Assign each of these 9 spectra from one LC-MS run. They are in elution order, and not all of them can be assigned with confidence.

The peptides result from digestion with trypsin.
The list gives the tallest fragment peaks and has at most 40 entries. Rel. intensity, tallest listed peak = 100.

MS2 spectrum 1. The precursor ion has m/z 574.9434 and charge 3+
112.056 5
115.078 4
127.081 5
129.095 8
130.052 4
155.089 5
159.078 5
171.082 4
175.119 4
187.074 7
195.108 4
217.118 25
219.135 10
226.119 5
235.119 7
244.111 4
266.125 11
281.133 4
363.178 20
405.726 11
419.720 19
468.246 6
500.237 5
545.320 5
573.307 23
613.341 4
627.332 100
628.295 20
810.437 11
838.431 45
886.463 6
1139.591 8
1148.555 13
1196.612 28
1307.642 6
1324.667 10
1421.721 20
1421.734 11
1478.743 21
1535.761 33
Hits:
#1 GEGGPQGPRGSEGPQGVR selected as M+1	0.65
#2 GEGGPQ[+0.9840]GPRGSEGPQGVR	0.20
#3 another sequence or form	0.15
Precursor neutral mass: 1721.808 Da (M+1 peak)
Assigned peaks (top candidate):
175.12	y_1+
613.34	y_6+
1139.59	y_11+
1196.61	y_12+
1324.67	y_13+
1421.72	y_14+
1478.74	y_15+
1535.76	y_16+
363.18	y_7-NH3++
1307.64	y_13-NH3+
159.08	a_2+

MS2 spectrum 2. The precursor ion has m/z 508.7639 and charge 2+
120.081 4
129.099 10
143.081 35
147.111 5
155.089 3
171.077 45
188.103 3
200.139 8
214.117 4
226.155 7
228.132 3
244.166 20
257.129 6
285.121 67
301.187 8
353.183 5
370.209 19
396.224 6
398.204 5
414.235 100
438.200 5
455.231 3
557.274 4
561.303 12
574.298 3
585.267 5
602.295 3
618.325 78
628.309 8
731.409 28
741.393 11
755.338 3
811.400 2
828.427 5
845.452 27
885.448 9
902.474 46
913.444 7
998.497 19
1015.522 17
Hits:
#1 AAGGTPCTLPK selected as M+1	0.65
#2 another sequence or form	0.35
Precursor neutral mass: 1015.513 Da (M+1 peak)
Assigned peaks:
147.11	y_1+
244.17	y_2+
561.30	y_5+
143.08	b_2+
257.13	b_4+
455.23	b_6+
226.16	y_2-H2O+
741.39	y_7-H2O+
1015.52	precursor+

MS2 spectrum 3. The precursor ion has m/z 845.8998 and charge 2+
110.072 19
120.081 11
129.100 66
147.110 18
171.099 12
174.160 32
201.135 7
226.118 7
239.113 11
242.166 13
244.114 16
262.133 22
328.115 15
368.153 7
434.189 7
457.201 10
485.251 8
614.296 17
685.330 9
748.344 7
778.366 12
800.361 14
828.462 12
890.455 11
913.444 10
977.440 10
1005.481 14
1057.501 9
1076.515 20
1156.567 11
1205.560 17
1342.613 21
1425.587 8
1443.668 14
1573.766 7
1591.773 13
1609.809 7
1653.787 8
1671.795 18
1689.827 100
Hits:
#1 VFTHEADLSGVTGDNK selected as M+1	0.85
#2 another sequence or form	0.15
Elemental formula: C72H112N20O27
Bond coverage: 10 of 15
Precursor neutral mass: 1689.785 Da (M+1 peak)
Assigned peaks:
147.11	y_1+
890.46	y_9+
1005.48	y_10+
1076.52	y_11+
1205.56	y_12+
1342.61	y_13+
1443.67	y_14+
485.25	b_4+
614.30	b_5+
685.33	b_6+
800.36	b_7+
913.44	b_8+
1057.50	b_10+
1156.57	b_11+
368.15	internal THE
110.07	imm. H
120.08	imm. F

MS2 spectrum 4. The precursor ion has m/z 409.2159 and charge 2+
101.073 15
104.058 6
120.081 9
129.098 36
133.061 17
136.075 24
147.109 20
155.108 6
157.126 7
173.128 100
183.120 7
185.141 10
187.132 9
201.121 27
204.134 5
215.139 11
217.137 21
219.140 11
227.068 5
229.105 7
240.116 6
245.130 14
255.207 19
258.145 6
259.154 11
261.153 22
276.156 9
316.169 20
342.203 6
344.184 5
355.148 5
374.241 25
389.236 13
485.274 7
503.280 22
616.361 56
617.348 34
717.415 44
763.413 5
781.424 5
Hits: no confident match
Precursor neutral mass: 816.417 Da

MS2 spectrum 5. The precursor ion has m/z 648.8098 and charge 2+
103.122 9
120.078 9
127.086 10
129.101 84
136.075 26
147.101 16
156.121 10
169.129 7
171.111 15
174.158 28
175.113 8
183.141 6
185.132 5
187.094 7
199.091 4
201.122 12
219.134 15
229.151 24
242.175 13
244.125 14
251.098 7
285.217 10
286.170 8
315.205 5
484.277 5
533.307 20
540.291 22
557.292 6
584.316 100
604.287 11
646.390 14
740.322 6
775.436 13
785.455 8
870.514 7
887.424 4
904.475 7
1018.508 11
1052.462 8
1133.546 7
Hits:
#1 YDNEEIGSLTR	0.99
Elemental formula: C54H85N15O22
Bond coverage: 6 of 10
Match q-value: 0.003
Precursor neutral mass: 1295.605 Da
Termini: one end was not made by the enzyme
Assigned peaks:
533.31	y_5+
646.39	y_6+
775.44	y_7+
904.48	y_8+
1018.51	y_9+
1133.55	y_10+
136.08	imm. Y

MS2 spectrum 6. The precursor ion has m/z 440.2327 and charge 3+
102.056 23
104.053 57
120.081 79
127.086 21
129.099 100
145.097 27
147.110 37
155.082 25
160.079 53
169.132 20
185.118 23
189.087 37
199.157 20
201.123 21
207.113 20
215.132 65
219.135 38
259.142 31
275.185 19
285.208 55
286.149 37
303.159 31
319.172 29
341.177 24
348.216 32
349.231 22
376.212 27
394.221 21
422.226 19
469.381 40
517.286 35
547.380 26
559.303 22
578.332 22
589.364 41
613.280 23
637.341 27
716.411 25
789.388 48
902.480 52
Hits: unassigned
Precursor neutral mass: 1317.676 Da

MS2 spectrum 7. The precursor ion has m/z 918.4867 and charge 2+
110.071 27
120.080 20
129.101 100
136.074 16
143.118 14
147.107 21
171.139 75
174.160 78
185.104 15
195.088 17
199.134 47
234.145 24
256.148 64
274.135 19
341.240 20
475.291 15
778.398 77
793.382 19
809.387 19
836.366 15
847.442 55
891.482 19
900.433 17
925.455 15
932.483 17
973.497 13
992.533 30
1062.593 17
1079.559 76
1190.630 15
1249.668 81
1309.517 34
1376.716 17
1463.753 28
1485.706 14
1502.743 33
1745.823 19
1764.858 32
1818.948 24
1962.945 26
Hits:
#1 TTAVSGEQAQQLFGALSK	0.75
#2 another sequence or form	0.25
Precursor neutral mass: 1834.959 Da
Assigned peaks:
234.15	y_2+
475.29	y_5+
1062.59	y_10+
1190.63	y_11+
1376.72	y_13+
1463.75	y_14+
274.14	b_3+
129.10	y_1-H2O+
120.08	imm. F

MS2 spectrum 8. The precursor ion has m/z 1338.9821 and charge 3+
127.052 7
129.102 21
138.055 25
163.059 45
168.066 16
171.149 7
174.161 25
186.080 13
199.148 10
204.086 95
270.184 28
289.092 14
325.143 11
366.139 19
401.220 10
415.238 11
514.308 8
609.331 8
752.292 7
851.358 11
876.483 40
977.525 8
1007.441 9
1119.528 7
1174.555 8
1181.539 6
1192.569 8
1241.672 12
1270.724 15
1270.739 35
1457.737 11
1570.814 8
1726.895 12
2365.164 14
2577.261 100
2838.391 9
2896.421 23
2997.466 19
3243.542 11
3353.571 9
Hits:
#1 VVAMLQQDMTGYVPDADSEHVGVITDYTTPGLTDFVK selected as M+2	0.90
Elemental formula: C177H274N42O60S2
Bond coverage: 17 of 36
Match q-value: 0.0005
Precursor neutral mass: 4013.924 Da (M+2 peak)
Assigned peaks:
609.33	y_5+
876.48	y_8+
977.53	y_9+
1241.67	y_11+
1457.74	y_13+
1570.81	y_14+
1726.90	y_16+
2365.16	y_22+
2577.26	y_24+
2896.42	y_27+
2997.47	y_28+
3243.54	y_30+
199.15	b_2+
270.18	b_3+
401.22	b_4+
514.31	b_5+
1174.56	b_11+
129.10	y_1-H2O+
3353.57	y_31-H2O+
171.15	a_2+

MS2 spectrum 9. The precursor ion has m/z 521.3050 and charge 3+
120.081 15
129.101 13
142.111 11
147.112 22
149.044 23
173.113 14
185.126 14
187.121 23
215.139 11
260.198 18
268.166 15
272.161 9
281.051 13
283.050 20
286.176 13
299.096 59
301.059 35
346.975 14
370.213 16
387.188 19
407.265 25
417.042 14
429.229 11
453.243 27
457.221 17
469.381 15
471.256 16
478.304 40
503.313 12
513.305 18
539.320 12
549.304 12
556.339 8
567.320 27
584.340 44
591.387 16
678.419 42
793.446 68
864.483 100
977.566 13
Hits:
#1 LTALNALADSLAFIK selected as M+1	0.99
Elemental formula: C72H121N17O21
Bond coverage: 12 of 14
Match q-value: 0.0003
Precursor neutral mass: 1560.893 Da (M+1 peak)
Assigned peaks:
147.11	y_1+
260.20	y_2+
407.27	y_3+
478.30	y_4+
591.39	y_5+
678.42	y_6+
793.45	y_7+
864.48	y_8+
977.57	y_9+
215.14	b_2+
286.18	b_3+
513.31	b_5+
584.34	b_6+
129.10	y_1-H2O+
268.17	b_3-H2O+
272.16	internal SLA
387.19	internal LADS
120.08	imm. F